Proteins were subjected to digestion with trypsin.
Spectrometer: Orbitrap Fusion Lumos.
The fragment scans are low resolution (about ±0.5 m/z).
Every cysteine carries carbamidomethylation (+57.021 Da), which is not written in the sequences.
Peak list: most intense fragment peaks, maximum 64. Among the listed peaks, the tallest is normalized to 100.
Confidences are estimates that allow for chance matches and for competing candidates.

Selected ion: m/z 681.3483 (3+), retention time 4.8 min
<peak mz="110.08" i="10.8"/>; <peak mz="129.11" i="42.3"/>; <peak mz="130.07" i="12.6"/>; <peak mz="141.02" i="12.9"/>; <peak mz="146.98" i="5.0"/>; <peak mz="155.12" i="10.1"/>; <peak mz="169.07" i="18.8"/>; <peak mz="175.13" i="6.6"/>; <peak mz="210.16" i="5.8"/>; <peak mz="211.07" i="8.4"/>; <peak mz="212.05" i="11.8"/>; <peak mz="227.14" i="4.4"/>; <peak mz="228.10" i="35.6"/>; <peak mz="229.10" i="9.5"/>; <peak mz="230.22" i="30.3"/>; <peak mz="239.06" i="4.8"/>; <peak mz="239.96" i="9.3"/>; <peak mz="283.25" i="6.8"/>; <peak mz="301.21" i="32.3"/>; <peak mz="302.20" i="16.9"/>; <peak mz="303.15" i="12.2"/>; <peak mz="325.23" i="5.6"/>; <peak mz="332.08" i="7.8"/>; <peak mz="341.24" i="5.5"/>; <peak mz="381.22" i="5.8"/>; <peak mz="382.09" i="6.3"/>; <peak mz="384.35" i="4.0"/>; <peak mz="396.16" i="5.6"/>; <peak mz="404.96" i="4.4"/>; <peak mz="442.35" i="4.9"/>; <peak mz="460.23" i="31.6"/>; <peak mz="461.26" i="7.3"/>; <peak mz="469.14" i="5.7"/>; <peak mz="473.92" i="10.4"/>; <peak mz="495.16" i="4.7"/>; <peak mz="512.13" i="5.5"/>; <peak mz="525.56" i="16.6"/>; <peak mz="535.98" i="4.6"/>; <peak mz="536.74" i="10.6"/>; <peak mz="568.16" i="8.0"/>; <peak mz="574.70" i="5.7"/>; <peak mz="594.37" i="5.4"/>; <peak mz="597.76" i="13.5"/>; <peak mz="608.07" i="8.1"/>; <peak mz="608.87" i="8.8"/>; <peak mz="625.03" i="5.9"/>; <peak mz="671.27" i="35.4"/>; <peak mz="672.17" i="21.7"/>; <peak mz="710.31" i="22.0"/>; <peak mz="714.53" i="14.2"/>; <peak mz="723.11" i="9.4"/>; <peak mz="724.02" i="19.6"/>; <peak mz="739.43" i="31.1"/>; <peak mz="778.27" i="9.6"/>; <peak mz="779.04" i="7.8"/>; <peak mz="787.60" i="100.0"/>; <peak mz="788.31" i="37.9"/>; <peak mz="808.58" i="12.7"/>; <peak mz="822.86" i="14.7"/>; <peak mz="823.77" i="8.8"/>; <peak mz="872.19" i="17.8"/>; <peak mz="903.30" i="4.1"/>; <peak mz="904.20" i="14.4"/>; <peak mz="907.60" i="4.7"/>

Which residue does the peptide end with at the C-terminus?
Lysine (K).

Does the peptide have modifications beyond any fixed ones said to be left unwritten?
No modifications to list.

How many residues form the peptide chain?
Number of residues: 21.

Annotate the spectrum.
110.08: imm(H)
129.11: y_1-H2O
146.98: y_1
230.22: b_2
283.25: b_3-H2O
301.21: b_3
381.22: b_4-NH3
404.96: y_7++
460.23: y_4
469.14: b_5
525.56: y_16+++
597.76: y_12++
608.87: b_14-H2O++
671.27: y_6
710.31: y_14++
787.60: y_16++
808.58: y_7
822.86: y_17++

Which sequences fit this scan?
TKAPAPGPEGGGTLHPNPTDK (very strong, 99%)

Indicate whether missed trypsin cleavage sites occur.
1, on the C-terminal side of K2.

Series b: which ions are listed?
b2, b3 and b5.

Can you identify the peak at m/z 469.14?
For m/z 469.14, the assignment is b_5: the first 5 residues (TKAPA), charge 1+.